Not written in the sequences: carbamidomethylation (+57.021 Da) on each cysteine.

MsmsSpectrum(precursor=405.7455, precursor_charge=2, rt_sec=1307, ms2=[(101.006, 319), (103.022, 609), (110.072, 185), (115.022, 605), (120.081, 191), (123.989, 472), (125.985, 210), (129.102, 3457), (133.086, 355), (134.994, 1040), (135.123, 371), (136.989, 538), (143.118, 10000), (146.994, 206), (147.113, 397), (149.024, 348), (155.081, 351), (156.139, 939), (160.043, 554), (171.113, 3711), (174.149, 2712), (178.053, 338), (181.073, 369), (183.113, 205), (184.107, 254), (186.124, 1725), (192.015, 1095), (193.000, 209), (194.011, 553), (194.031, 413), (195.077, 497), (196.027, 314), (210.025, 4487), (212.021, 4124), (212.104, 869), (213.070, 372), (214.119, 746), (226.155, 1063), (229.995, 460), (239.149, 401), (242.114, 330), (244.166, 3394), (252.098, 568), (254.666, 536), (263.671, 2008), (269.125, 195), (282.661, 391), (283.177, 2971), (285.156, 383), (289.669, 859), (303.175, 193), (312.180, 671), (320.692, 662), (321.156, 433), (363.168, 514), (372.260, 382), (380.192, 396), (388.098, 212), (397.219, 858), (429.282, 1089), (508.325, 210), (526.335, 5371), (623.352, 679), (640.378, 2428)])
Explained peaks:
- y1 +K, 147.113
- y2 +P, 244.166
- y3 +K, 372.260
- y4 +G, 429.282
- y5 +P, 526.335
- y5^2, 263.671
- y6 +N, 640.378
- y6^2, 320.692
- b2 +AV, 171.113
- b3 +N, 285.156
- y1-H2O, 129.102
- y2-H2O, 226.155
- y6-NH3, 623.352
- y6-NH3^2, 312.180
- a2, 143.118
- internal PG, 155.081
- internal NP-CO, 184.107
- internal GK, 186.124
- internal NP, 212.104
- internal VN, 214.119
- internal NPG, 269.125
- internal PGK, 283.177
- internal NPGK, 397.219
Potential peptides:
- AVNPGKPK, probability 0.99
Modified residues: none
Monoisotopic mass: 809.4759 Da
Precursor mass error: +0.6 ppm
Bond coverage: 6 of 7
Source protein: Methylcytosine dioxygenase TET1 (Tet1, Q3URK3)
Location: 42-49
Species: Mus musculus
Precursor neutral mass: 809.476 Da

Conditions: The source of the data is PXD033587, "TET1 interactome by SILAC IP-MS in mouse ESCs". The specimen is from Mus musculus. Experimental condition: material: embryonic stem cells; silac mix: Tet1 FLAG IP (light) vs empty vector IP (heavy). Proteolysis: trypsin. Fragment spectra were generated by HCD and measured on LTQ Orbitrap Velos.